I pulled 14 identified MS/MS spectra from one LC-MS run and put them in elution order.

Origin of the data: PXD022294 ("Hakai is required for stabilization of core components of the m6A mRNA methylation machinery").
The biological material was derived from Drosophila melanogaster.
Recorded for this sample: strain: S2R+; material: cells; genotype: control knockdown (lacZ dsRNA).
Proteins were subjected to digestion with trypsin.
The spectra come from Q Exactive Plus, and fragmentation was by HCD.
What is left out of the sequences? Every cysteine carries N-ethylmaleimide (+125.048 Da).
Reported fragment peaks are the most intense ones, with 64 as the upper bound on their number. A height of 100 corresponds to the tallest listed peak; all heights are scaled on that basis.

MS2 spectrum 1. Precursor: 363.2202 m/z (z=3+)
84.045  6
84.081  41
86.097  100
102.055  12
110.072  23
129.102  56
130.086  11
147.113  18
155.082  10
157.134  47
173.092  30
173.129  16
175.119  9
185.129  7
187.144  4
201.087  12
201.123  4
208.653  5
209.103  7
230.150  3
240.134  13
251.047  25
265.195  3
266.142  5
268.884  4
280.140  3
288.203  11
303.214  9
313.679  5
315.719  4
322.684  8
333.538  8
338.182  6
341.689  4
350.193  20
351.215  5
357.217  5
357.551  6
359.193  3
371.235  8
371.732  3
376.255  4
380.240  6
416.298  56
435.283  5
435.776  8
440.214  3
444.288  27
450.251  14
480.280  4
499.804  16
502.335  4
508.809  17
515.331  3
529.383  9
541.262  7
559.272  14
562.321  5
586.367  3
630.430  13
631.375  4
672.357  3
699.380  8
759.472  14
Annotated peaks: imm(E-H2O) = 84.045, imm(K-NH3) = 84.081, imm(L/I) = 86.097, imm(E) = 102.055, y1-H2O = 129.102, y1-NH3 = 130.086, y1 = 147.113, a2 = 173.092, b2 = 201.087, y3(2+) = 208.653, y4(2+) = 265.195, b5(2+) = 280.140, y2 = 303.214, y5(2+) = 315.719, precursor-H2O(3+) = 357.217, precursor-H2O(3+) iso1 = 357.551, internal KET = 359.193, y6-H2O(2+) = 371.235, y6(2+) = 380.240, y3 = 416.298, y7-H2O(2+) = 435.283, y7-NH3(2+) = 435.776, b4-H2O = 440.214, y7(2+) = 444.288, y8-H2O(2+) = 499.804, y8(2+) = 508.809, y4 = 529.383, b5-H2O = 541.262, b5 = 559.272, y5 = 630.430, b6 = 672.357, y6 = 759.472
Peptide candidates: {"AEKETIIRK": 0.99}
Share of listed intensity explained: 64%
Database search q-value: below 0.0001
Residues whose order the peaks leave open: none

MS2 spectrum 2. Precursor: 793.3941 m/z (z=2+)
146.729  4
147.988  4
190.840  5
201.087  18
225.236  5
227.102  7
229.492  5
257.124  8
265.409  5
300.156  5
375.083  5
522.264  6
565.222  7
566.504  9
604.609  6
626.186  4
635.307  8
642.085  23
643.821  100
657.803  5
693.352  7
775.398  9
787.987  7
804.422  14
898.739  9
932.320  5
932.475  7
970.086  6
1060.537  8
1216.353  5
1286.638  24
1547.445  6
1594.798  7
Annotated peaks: b2 = 201.087, internal PE = 227.102, internal QQ = 257.124, b3 = 300.156, y9-NH3(2+) = 522.264, y11-NH3(2+) = 635.307, y11(2+) = 643.821, y12(2+) = 693.352, y7 = 804.422, y8 = 932.475, y9 = 1060.537, y11 = 1286.638
Peptide candidates: {"EAVPEQQSSQVQQK": 0.90}
Share of listed intensity explained: 60%
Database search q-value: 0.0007
Residues whose order the peaks leave open: E1-A2, P4-E5, S8-K14

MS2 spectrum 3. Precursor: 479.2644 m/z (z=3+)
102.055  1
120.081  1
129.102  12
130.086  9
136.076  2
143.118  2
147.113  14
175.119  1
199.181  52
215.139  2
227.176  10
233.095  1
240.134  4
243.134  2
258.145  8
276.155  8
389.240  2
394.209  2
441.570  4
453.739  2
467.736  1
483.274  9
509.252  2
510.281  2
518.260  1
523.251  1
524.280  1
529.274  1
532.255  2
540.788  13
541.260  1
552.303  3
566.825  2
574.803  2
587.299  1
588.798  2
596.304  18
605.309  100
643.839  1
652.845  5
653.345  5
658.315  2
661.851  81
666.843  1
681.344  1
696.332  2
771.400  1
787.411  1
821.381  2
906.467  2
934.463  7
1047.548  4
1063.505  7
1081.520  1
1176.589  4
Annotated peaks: imm(E) = 102.055, y1-H2O = 129.102, y1-NH3 = 130.086, imm(Y) = 136.076, y1 = 147.113, a2 = 199.181, internal IE-CO = 215.139, b2 = 227.176, internal IE = 243.134, y2-H2O = 258.145, y2 = 276.155, y3 = 389.240, y10(3+) = 441.570, y7(2+) = 483.274, b8(2+) = 524.280, internal EDRK = 529.274, y8(2+) = 540.788, y4 = 552.303, y9-H2O(2+) = 596.304, y9(2+) = 605.309, y10-H2O(2+) = 652.845, y10-H2O(2+) iso1 = 653.345, y10(2+) = 661.851, y5 = 681.344, b8 = 1047.548
Peptide candidates: {"IIEDRKEYIEK": 0.99}
Share of listed intensity explained: 86%
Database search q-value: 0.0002
Residues whose order the peaks leave open: R5-K6

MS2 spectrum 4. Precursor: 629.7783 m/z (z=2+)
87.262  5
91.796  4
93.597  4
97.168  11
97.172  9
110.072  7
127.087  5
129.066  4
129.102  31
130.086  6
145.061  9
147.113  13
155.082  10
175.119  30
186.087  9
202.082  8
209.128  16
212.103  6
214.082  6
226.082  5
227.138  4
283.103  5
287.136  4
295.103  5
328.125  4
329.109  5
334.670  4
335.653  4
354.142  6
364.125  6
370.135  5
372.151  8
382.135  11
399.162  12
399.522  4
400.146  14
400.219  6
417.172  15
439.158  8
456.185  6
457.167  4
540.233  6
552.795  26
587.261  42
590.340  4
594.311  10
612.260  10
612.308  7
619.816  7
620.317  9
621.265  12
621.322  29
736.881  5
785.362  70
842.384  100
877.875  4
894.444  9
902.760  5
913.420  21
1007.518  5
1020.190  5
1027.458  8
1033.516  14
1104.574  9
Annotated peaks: internal GP-CO = 127.087, internal AG = 129.066, b2 = 145.061, internal GP = 155.082, y1 = 175.119, internal NA = 186.087, internal SN = 202.082, b3-H2O = 214.082, b4-H2O = 328.125, b4-NH3 = 329.109, b5-H2O = 399.162, b5-NH3 = 400.146, b5 = 417.172, b6-H2O = 456.185, b6-NH3 = 457.167, y4 = 587.261, precursor-NH3(2+) = 621.265, y6 = 785.362, y7 = 842.384, y8 = 913.420, y9 = 1027.458
Peptide candidates: {"GSSNAGPTPSCR": 0.99}
Share of listed intensity explained: 52%
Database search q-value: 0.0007
Residues whose order the peaks leave open: G1-S2, P7-T8, P9-C11

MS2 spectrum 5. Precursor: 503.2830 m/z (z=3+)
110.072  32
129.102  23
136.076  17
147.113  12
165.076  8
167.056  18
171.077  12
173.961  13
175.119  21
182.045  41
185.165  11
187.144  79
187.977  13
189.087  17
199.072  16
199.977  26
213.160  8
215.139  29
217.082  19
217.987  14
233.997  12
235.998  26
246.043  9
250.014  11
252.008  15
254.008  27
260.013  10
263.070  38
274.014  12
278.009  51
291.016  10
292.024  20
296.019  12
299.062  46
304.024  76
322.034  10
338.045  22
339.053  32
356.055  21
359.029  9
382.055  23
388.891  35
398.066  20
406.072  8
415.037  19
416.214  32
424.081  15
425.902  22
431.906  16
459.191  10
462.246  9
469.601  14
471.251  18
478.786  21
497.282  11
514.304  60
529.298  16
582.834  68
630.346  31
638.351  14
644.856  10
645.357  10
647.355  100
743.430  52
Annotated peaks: imm(H) = 110.072, y1 = 175.119, a2 = 187.144, b2 = 215.139, y10(3+) = 388.891, y11(3+) = 431.906, y12(3+) = 469.601, y8(2+) = 478.786, precursor-H2O(3+) = 497.282, y9(2+) = 514.304, y10(2+) = 582.834, y11-H2O(2+) = 638.351, y11(2+) = 647.355
Peptide candidates: {"TLEHAALAEQIRR": 0.90}
Share of listed intensity explained: 33%
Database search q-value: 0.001
Residues whose order the peaks leave open: A6-R12

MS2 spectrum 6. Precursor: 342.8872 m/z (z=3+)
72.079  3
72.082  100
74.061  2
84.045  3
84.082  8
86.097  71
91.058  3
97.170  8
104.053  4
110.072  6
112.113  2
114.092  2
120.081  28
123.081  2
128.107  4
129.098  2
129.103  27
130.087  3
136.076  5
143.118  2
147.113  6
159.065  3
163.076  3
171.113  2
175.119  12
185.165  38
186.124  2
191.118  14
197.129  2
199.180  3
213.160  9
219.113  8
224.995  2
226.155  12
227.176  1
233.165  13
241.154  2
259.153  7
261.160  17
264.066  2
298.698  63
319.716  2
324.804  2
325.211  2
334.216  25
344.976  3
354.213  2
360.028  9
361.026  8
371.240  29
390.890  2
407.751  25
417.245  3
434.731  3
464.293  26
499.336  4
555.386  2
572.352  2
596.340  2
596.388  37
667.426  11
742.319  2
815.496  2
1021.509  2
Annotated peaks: imm(V) = 72.082, imm(K-NH3) = 84.082, imm(L/I) = 86.097, imm(F) = 120.081, y1 = 175.119, a2 = 185.165, y3(2+) = 186.124, internal FA-CO = 191.118, internal PV = 197.129, b2 = 213.160, internal FA = 219.113, internal PK = 226.155, internal LF-CO = 233.165, internal LF = 261.160, y5(2+) = 298.698, y6(2+) = 334.216, y3-NH3 = 354.213, y3 = 371.240, y7(2+) = 407.751, y8(2+) = 464.293, y4 = 499.336, y5 = 596.388, y6 = 667.426
Peptide candidates: {"VLFAPKPVR": 0.99}
Share of listed intensity explained: 78%
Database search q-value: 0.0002
Residues whose order the peaks leave open: P7-V8

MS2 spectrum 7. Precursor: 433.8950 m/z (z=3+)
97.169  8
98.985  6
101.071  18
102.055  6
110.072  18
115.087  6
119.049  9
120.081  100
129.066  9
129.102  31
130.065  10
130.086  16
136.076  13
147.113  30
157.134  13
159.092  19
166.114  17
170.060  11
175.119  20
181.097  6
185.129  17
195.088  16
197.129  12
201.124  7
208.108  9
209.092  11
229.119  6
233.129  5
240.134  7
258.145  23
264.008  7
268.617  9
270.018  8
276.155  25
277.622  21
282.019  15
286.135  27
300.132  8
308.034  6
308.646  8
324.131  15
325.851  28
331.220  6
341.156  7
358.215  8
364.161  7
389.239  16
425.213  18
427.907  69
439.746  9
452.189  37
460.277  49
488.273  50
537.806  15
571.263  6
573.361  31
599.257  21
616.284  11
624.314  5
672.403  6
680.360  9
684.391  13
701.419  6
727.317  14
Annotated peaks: imm(Q) = 101.071, imm(E) = 102.055, imm(H) = 110.072, imm(F) = 120.081, y1-H2O = 129.102, y1-NH3 = 130.086, y1 = 147.113, internal IA-CO = 157.134, internal IA = 185.129, b2 = 195.088, y2-H2O = 258.145, y2 = 276.155, b5(2+) = 300.132, b3 = 324.131, b6(2+) = 364.161, y3 = 389.239, b4 = 452.189, y4 = 460.277, a5 = 571.263, y5 = 573.361, b5 = 599.257, y6-NH3 = 684.391, y6 = 701.419, b6 = 727.317
Peptide candidates: {"GHEQFQIAIEK": 0.99}
Share of listed intensity explained: 50%
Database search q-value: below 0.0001
Residues whose order the peaks leave open: G1-H2

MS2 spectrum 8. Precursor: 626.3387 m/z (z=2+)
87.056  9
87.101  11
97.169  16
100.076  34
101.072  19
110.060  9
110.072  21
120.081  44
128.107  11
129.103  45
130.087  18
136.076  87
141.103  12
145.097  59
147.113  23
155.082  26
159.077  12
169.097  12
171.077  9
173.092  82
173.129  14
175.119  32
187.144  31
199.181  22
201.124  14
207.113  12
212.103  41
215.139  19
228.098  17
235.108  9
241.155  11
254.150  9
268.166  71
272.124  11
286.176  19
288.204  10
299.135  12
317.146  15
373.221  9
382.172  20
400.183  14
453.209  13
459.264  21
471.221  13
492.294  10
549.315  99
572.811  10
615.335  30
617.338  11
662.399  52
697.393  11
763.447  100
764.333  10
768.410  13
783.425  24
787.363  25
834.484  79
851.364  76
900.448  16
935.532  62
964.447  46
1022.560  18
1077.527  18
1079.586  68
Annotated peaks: imm(F) = 120.081, a2 = 145.097, b2-H2O = 155.082, internal TG = 159.077, b2 = 173.092, y1 = 175.119, internal TL-CO = 187.144, b3-H2O = 212.103, internal TL = 215.139, internal ATL-H2O = 268.166, internal ATL = 286.176, y2 = 288.204, b4-H2O = 299.135, b4 = 317.146, y7-H2O(2+) = 373.221, b5-H2O = 400.183, y9-H2O(2+) = 459.264, b6-H2O = 471.221, y4 = 492.294, y5 = 549.315, precursor-H2O(2+) = 617.338, y6 = 662.399, y7 = 763.447, y8 = 834.484, y9 = 935.532, y10 = 1022.560, y11 = 1079.586
Peptide candidates: {"ATGSTATLGGFLR": 0.99}
Share of listed intensity explained: 57%
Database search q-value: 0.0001
Residues whose order the peaks leave open: A1-T2, G10-F11

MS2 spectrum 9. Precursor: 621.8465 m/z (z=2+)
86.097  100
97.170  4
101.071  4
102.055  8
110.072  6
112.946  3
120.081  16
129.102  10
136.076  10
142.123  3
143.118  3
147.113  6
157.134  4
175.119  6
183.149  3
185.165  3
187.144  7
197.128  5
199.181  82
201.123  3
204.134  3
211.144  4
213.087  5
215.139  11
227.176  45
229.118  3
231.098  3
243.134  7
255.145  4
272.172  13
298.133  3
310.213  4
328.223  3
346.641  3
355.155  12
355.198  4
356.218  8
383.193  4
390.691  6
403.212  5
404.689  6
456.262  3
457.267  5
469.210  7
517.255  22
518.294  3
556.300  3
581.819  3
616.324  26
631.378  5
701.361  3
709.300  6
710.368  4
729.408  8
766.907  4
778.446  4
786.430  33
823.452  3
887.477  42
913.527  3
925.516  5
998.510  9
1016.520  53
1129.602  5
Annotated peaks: imm(L/I) = 86.097, imm(E) = 102.055, y1 = 175.119, a2 = 199.181, internal ET-H2O = 213.087, internal LE-CO = 215.139, b2 = 227.176, internal ET = 231.098, internal LE = 243.134, y2-NH3 = 255.145, y2 = 272.172, a3 = 328.223, b3 = 356.218, y3 = 403.212, b4 = 457.267, y4 = 517.255, y10-H2O(2+) = 556.300, y5 = 616.324, y6 = 729.408, y7 = 786.430, b8-NH3 = 823.452, y8 = 887.477, y9-H2O = 998.510, y9 = 1016.520, y10 = 1129.602
Peptide candidates: {"LLETGLVNMPR": 0.99}
Share of listed intensity explained: 73%
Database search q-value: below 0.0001
Residues whose order the peaks leave open: none

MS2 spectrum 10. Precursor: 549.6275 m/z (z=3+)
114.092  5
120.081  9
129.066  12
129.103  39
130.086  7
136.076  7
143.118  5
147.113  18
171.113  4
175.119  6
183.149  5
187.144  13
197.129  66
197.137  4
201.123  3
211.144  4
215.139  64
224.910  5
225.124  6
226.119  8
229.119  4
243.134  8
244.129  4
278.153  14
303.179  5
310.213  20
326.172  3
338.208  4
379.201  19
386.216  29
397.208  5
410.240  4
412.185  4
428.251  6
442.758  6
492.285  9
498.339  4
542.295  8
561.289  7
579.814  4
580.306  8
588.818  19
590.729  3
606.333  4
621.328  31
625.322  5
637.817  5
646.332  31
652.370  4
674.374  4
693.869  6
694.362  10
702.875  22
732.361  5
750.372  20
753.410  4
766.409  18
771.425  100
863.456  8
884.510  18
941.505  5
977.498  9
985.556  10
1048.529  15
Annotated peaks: y1-H2O = 129.103, y1-NH3 = 130.086, y1 = 147.113, internal LD-CO = 201.123, a2 = 215.139, b2-H2O = 225.124, internal LD = 229.119, b2 = 243.134, internal DK = 244.129, y2 = 278.153, b3-H2O = 338.208, y3 = 379.201, internal LDKA = 428.251, y4 = 492.285, y10-H2O(2+) = 579.814, y10-NH3(2+) = 580.306, y10(2+) = 588.818, y5 = 621.328, y11-NH3(2+) = 637.817, y11(2+) = 646.332, b6-H2O = 652.370, y12-H2O(2+) = 693.869, y12-NH3(2+) = 694.362, y12(2+) = 702.875, y6-H2O = 732.361, y6 = 750.372, b7-H2O = 766.409, y7 = 863.456, y8 = 977.498, y9 = 1048.529
Peptide candidates: {"EILDKANLEEITMK": 0.99}
Share of listed intensity explained: 51%
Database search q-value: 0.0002
Residues whose order the peaks leave open: E1-I2
Probable co-eluting peptide: ITIPLADVEK, charge 2, m/z 549.82; its peaks: y5 = 561.289, y6 = 674.374, y7 = 771.425, y8 = 884.510, y9 = 985.556

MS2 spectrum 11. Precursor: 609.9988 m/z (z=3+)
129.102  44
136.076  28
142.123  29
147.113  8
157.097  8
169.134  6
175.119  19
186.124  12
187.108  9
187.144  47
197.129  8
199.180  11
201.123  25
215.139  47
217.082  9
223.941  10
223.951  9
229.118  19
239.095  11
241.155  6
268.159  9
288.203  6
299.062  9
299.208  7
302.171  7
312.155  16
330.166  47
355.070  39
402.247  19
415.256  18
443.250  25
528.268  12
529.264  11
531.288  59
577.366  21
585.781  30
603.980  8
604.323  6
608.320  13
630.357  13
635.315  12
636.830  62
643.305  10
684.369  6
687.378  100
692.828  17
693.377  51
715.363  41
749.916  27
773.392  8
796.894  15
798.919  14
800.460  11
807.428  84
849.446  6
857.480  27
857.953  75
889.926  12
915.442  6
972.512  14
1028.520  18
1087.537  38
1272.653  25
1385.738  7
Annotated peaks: internal GV-CO = 129.102, internal GV = 157.097, y1 = 175.119, internal GK = 186.124, a2 = 187.144, b2-H2O = 197.129, internal DI-CO = 201.123, b2 = 215.139, internal TD = 217.082, internal DI = 229.118, y2 = 288.203, internal IGK = 299.208, a3 = 302.171, b3-H2O = 312.155, b3 = 330.166, y3 = 402.247, a4 = 415.256, b4 = 443.250, y4 = 531.288, precursor-NH3(3+) = 604.323, y11(2+) = 608.320, y5 = 630.357, y12(2+) = 636.830, y13-H2O(2+) = 684.369, y6 = 687.378, y13(2+) = 693.377, y14(2+) = 749.916, y15-NH3(2+) = 798.919, y7 = 800.460, y15(2+) = 807.428, y16-NH3(2+) = 849.446, y8 = 857.480, y16(2+) = 857.953, y9 = 972.512, b10 = 1028.520, y10 = 1087.537, y12 = 1272.653, y13 = 1385.738
Peptide candidates: {"ITDIIGKDDGLGVENLR": 0.99}
Share of listed intensity explained: 73%
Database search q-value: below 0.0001
Residues whose order the peaks leave open: none

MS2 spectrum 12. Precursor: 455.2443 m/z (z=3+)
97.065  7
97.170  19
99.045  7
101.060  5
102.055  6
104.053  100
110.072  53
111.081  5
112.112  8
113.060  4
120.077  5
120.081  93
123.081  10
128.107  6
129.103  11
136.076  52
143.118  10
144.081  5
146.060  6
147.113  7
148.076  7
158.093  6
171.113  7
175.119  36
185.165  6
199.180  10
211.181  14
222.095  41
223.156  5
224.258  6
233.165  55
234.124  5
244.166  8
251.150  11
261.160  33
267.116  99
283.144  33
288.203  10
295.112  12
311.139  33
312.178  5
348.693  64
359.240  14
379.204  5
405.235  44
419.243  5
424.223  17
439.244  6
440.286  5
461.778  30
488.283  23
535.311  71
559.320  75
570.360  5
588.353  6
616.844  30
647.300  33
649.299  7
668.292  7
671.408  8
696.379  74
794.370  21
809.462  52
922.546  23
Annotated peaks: imm(E) = 102.055, imm(M) = 104.053, imm(H) = 110.072, imm(F) = 120.081, imm(Y) = 136.076, y1-NH3 = 158.093, y1 = 175.119, internal LH-CO = 223.156, internal FL-CO = 233.165, internal LH = 251.150, internal FL = 261.160, a2 = 267.116, internal YF-CO = 283.144, y2 = 288.203, b2 = 295.112, internal YF = 311.139, y6(2+) = 348.693, y3 = 359.240, y7(2+) = 405.235, internal YFL = 424.223, y8(2+) = 461.778, y4 = 488.283, y9(2+) = 535.311, y5 = 559.320, y10(2+) = 616.844, y6 = 696.379, y7 = 809.462, y8 = 922.546
Peptide candidates: {"MYFLLHAEALR": 0.99}
Share of listed intensity explained: 78%
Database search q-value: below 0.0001
Residues whose order the peaks leave open: none

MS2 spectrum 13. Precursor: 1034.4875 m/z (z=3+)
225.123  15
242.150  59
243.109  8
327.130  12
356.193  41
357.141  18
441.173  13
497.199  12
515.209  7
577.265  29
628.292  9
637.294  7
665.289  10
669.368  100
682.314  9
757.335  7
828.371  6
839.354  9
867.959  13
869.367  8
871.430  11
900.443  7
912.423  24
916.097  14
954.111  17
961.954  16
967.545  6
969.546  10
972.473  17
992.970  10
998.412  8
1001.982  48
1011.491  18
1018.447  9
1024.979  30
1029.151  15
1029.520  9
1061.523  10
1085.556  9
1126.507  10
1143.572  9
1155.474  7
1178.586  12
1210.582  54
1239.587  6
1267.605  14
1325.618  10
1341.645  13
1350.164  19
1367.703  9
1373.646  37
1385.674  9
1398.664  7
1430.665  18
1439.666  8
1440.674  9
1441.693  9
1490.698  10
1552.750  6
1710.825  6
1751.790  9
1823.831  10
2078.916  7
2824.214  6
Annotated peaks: b2-NH3 = 225.123, b2 = 242.150, internal QN = 243.109, internal NPD = 327.130, b3 = 356.193, internal NPDN = 441.173, b6-NH3 = 665.289, y6 = 669.368, b6 = 682.314, y8 = 871.430, y16(2+) = 912.423, y25(3+) = 916.097, y26(3+) = 954.111, y17(2+) = 961.954, y9 = 972.473, y18(2+) = 1011.491, y10 = 1085.556, y22-CH4SO(2+) = 1178.586, y22(2+) = 1210.582, y23(2+) = 1267.605, y25-CH4SO(2+) = 1341.645, y25(2+) = 1373.646, y12 = 1385.674, y26-CH4SO(2+) = 1398.664, y26(2+) = 1430.665, y16 = 1823.831
Peptide candidates: {"LQNPDNPSDVVVGAYM[Oxidation]YHLTSDPSPNVR": 0.90}
Share of listed intensity explained: 57%
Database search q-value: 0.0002
Residues whose order the peaks leave open: L1-Q2, P4-D5, P7-V10, G13-M16, Y17-H18, S21-D22, P23-R28

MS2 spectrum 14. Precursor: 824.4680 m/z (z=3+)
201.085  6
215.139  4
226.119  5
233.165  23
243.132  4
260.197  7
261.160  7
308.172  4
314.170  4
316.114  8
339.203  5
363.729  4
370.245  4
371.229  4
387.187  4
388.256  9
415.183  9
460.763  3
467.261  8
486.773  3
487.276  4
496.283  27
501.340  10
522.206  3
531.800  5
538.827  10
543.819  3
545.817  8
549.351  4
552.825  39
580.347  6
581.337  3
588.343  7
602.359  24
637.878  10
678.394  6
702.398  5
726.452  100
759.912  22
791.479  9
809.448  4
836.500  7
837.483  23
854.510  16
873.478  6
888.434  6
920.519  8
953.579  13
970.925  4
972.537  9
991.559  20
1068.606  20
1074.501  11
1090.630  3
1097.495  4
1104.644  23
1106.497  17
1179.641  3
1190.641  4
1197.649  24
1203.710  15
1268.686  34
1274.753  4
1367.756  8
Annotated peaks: internal EA = 201.085, internal LE-CO = 215.139, internal QP = 226.119, internal LE = 243.132, y2 = 260.197, b3 = 308.172, internal IEA = 314.170, internal AED = 316.114, internal PQL = 339.203, y6(2+) = 363.729, y3-H2O = 370.245, y3-NH3 = 371.229, y3 = 388.256, internal VAED = 415.183, b8(2+) = 460.763, internal QPQL = 467.261, b9-H2O(2+) = 487.276, b9(2+) = 496.283, y4 = 501.340, b10-H2O(2+) = 543.819, b5 = 549.351, b10(2+) = 552.825, internal PQLQL = 580.347, b11(2+) = 602.359, b12(2+) = 637.878, b6 = 678.394, b13(2+) = 702.398, y6 = 726.452, b14(2+) = 759.912, b7 = 791.479, b15(2+) = 809.448, y7-NH3 = 837.483, y7 = 854.510, b16(2+) = 873.478, b8 = 920.519, y8 = 953.579, b9 = 991.559, y9 = 1068.606, b10 = 1104.644, y10-H2O = 1179.641, y10 = 1197.649, b11 = 1203.710, y11 = 1268.686, b12 = 1274.753, y12 = 1367.756
Peptide candidates: {"GIHKLEIEALVAEDVQPQLQLK": 0.99}
Share of listed intensity explained: 81%
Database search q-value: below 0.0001
Residues whose order the peaks leave open: G1-H3, K4-L5, P17-Q18, L21-K22